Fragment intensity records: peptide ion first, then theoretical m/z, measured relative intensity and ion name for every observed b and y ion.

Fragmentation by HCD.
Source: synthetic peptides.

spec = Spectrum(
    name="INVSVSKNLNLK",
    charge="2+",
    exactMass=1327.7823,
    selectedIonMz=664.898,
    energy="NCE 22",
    peaks=[(228.134, 100, "b2+"), (551.335, 100, "y10++"), (608.356, 100, "y11++"), (816.494, 100, "y7+"), (1002.594, 100, "y9+")]
)

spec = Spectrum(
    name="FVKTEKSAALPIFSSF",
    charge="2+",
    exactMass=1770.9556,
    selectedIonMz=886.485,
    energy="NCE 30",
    peaks=[(166.086, 30, "y1+"), (247.144, 22, "b2+"), (253.118, 65, "y2+"), (340.150, 17, "y3+"), (375.239, 7, "b3+"), (446.250, 5, "b8++"), (476.287, 9, "b4+"), (487.219, 23, "y4+"), (538.311, 10, "b10++"), (586.837, 50, "b11++"), (600.303, 4, "y5+"), (605.329, 14, "b5+"), (643.379, 27, "b12++"), (697.356, 78, "y6+"), (699.369, 5, "y13++"), (716.914, 12, "b13++"), (733.424, 9, "b6+"), (760.430, 8, "b14++"), (763.417, 5, "y14++"), (803.946, 3, "b15++"), (810.440, 10, "y7+"), (820.456, 4, "b7+"), (891.493, 7, "b8+"), (962.531, 23, "b9+"), (1075.615, 100, "b10+"), (1167.641, 3, "y11+"), (1172.667, 7, "b11+"), (1285.751, 24, "b12+"), (1296.683, 3, "y12+"), (1397.731, 4, "y13+"), (1432.820, 8, "b13+"), (1519.852, 2, "b14+"), (1525.826, 2, "y14+")]
)

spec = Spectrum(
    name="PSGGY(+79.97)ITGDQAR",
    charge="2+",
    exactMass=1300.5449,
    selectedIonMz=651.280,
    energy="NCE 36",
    peaks=[(175.119, 20, "y1+"), (185.092, 24, "b2+"), (242.114, 10, "b3+"), (246.156, 9, "y2+"), (299.135, 12, "b4+"), (374.215, 61, "y3+"), (489.242, 10, "y4+"), (530.727, 1, "y9++"), (542.165, 30, "b5+"), (546.263, 51, "y5+"), (559.237, 4, "y10++"), (602.753, 5, "y11++"), (647.311, 100, "y6+"), (655.249, 7, "b6+"), (756.296, 1, "b7+"), (760.395, 58, "y7+"), (928.345, 4, "b9+"), (1003.424, 15, "y8+"), (1060.446, 22, "y9+"), (1117.467, 63, "y10+"), (1127.441, 1, "b11+"), (1204.499, 72, "y11+")]
)

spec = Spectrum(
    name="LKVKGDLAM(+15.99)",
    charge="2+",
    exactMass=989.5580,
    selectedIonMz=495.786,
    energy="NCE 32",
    peaks=[(166.053, 100, "y1+"), (237.090, 26, "y2+"), (242.186, 17, "b2+"), (321.203, 1, "b6++"), (341.255, 10, "b3+"), (350.174, 3, "y3+"), (377.745, 1, "b7++"), (413.263, 3, "b8++"), (439.244, 13, "y8++"), (469.350, 3, "b4+"), (522.223, 3, "y5+"), (526.371, 1, "b5+"), (641.398, 10, "b6+"), (650.318, 12, "y6+"), (749.386, 40, "y7+"), (754.482, 10, "b7+"), (825.519, 27, "b8+"), (877.481, 7, "y8+")]
)

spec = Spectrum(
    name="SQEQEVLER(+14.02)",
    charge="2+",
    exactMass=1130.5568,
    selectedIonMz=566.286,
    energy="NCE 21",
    peaks=[(189.135, 9, "y1+"), (216.098, 79, "b2+"), (318.177, 14, "y2+"), (345.140, 25, "b3+"), (431.261, 29, "y3+"), (458.740, 10, "y7++"), (473.199, 11, "b4+"), (522.770, 9, "y8++"), (530.330, 25, "y4+"), (602.242, 11, "b5+"), (659.372, 30, "y5+"), (701.310, 10, "b6+"), (787.431, 41, "y6+"), (814.394, 4, "b7+"), (916.473, 100, "y7+"), (943.437, 3, "b8+")]
)

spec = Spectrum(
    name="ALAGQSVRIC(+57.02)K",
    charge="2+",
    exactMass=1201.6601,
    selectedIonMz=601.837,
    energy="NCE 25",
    peaks=[(147.113, 11, "y1+"), (185.128, 42, "b2+"), (256.166, 19, "b3+"), (307.143, 21, "y2+"), (313.187, 8, "b4+"), (420.228, 10, "y3+"), (441.246, 5, "b5+"), (474.258, 36, "y8++"), (509.777, 100, "y9++"), (528.278, 4, "b6+"), (528.785, 5, "b10++"), (566.319, 20, "y10++"), (576.329, 12, "y4+"), (675.397, 10, "y5+"), (762.429, 31, "y6+"), (783.447, 11, "b8+"), (890.488, 12, "y7+"), (896.531, 18, "b9+"), (947.509, 36, "y8+"), (1018.546, 51, "y9+")]
)

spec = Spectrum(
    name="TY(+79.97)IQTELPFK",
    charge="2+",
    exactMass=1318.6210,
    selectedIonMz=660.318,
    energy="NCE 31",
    peaks=[(147.113, 9, "y1+"), (294.181, 8, "y2+"), (345.085, 100, "b2+"), (391.234, 60, "y3+"), (458.169, 21, "b3+"), (504.318, 16, "y4+"), (586.227, 7, "b4+"), (633.361, 7, "y5+"), (687.275, 2, "b5+"), (734.408, 29, "y6+"), (816.318, 4, "b6+"), (862.467, 26, "y7+"), (929.402, 2, "b7+"), (975.551, 43, "y8+"), (1218.581, 5, "y9+")]
)

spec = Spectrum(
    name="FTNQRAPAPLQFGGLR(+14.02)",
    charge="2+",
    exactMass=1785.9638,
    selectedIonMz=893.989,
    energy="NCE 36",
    peaks=[(189.135, 55, "y1+"), (249.123, 4, "b2+"), (302.219, 2, "y2+"), (363.166, 2, "b3+"), (416.262, 9, "y4+"), (443.730, 3, "b8++"), (491.225, 8, "b4+"), (492.257, 3, "b9++"), (548.799, 3, "b10++"), (563.330, 4, "y5+"), (647.326, 29, "b5+"), (648.880, 4, "y12++"), (691.389, 9, "y6+"), (712.910, 3, "y13++"), (718.363, 13, "b6+"), (769.931, 9, "y14++"), (886.453, 43, "b8+"), (901.525, 36, "y8+"), (972.562, 9, "y9+"), (1069.615, 100, "y10+"), (1096.590, 14, "b10+"), (1140.652, 52, "y11+"), (1224.648, 13, "b11+"), (1371.717, 4, "b12+"), (1598.844, 9, "b15+")]
)

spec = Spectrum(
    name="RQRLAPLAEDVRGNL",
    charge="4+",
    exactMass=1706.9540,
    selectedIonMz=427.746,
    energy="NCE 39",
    peaks=[(132.102, 16, "y1+"), (221.138, 26, "b3++"), (277.680, 13, "b4++"), (285.167, 3, "b2+"), (313.198, 100, "b5++"), (361.725, 33, "b6++"), (418.267, 66, "b7++"), (441.268, 3, "b3+"), (453.785, 30, "b8++"), (459.267, 11, "y4+"), (469.272, 9, "b12+++"), (488.279, 7, "b13+++"), (518.307, 16, "b9++"), (526.294, 7, "b14+++"), (558.336, 26, "y5+"), (575.820, 75, "b10++"), (625.354, 4, "b11++"), (673.363, 24, "y6+"), (722.442, 5, "b6+"), (802.405, 6, "y7+"), (835.526, 2, "b7+")]
)

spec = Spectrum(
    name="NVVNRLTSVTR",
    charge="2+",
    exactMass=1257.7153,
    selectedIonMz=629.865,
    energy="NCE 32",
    peaks=[(175.119, 100, "y1+"), (214.119, 76, "b2+"), (276.167, 12, "y2+"), (313.187, 18, "b3+"), (375.235, 7, "y3+"), (416.754, 6, "y7++"), (442.751, 3, "b8++"), (462.267, 16, "y4+"), (473.775, 7, "y8++"), (523.309, 11, "y9++"), (563.315, 31, "y5+"), (572.844, 6, "y10++"), (583.331, 18, "b5+"), (676.399, 53, "y6+"), (696.415, 5, "b6+"), (797.463, 14, "b7+"), (884.495, 20, "b8+"), (946.543, 4, "y8+"), (983.563, 37, "b9+"), (1084.611, 47, "b10+")]
)